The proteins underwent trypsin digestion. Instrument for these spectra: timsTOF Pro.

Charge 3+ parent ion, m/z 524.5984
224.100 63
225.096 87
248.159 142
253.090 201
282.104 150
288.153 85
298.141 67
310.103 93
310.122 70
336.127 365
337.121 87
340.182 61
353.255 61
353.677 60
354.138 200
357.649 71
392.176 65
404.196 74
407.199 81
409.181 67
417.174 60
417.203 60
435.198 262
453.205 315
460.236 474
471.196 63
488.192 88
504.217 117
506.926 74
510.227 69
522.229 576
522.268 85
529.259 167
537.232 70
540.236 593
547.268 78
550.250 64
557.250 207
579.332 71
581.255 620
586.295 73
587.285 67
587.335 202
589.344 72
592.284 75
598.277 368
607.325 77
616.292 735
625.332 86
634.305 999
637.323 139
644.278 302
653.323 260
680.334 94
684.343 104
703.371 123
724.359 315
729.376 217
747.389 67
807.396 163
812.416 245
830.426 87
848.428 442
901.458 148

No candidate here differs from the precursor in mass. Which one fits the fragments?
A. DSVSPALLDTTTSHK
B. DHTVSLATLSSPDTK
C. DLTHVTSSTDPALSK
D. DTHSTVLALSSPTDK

Which one? B, DHTVSLATLSSPDTK. Count of matched b and y ions: 1 for A, 12 for B, 0 for C and 5 for D.

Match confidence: firm
Peaks accounted for: a2 (225.096) | y2 (248.159) | b2 (253.090) | int(TVS) (288.153) | b3-H2O (336.127) | b7-H2O 2+ (353.677) | b3 (354.138) | b8-H2O 2+ (404.196) | b4-H2O (435.198) | b4 (453.205) | y4 (460.236) | b5-H2O (522.229) | y5-H2O (529.259) | b5 (540.236) | y5 (547.268) | y6-H2O (616.292) | y6 (634.305) | b6 (653.323) | b7 (724.359) | y7-H2O (729.376) | y7 (747.389) | b8-H2O (807.396) | y8-H2O (830.426) | y8 (848.428) | y9-H2O (901.458)